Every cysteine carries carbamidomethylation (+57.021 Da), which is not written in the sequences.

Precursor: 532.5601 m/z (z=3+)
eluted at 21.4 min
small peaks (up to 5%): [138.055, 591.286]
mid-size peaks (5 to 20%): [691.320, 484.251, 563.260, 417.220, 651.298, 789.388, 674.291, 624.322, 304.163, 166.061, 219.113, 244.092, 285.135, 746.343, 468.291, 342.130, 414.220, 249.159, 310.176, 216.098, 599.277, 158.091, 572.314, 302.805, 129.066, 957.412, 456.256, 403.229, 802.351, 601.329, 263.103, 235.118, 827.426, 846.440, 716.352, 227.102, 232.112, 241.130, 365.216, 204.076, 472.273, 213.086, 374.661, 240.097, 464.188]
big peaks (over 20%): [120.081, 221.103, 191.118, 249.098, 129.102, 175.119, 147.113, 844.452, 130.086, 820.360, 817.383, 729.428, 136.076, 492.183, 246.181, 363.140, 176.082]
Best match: (pyro)-QHNEFHEQCVER (confidence 99%)
Monoisotopic mass: 1594.6583 Da | Precursor error: +0.1 ppm | Matched intensity: 40% | Organism: Proteus mirabilis
Marked peaks:
* 120.08 = immonium F
* 158.09 = y1-NH3
* 175.12 = y1
* 221.10 = a2
* 249.10 = b2
* 304.16 = y2
* 363.14 = b3
* 403.23 = y3
* 464.19 = a4
* 492.18 = b4
* 563.26 = y4
* 674.29 = y10++
* 691.32 = y5
* 802.35 = y6-H2O
* 820.36 = y6
* 957.41 = y7
Likely also present: AFDTRPEVK, charge 2, m/z 531.78; its peaks: y1 147.11, b2 219.11, y2 246.18, y4 472.27, b5 591.29, y6 729.43, b7 817.38, y7 844.45

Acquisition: The study covers Candida albicans and Proteus mirabilis HI4320. Conditions of this sample: strain: HI4320; medium: KBM cell culture medium; treatment: none (unconditioned medium); time: 5 h. Protease used: trypsin. Source instrument: Q Exactive HF.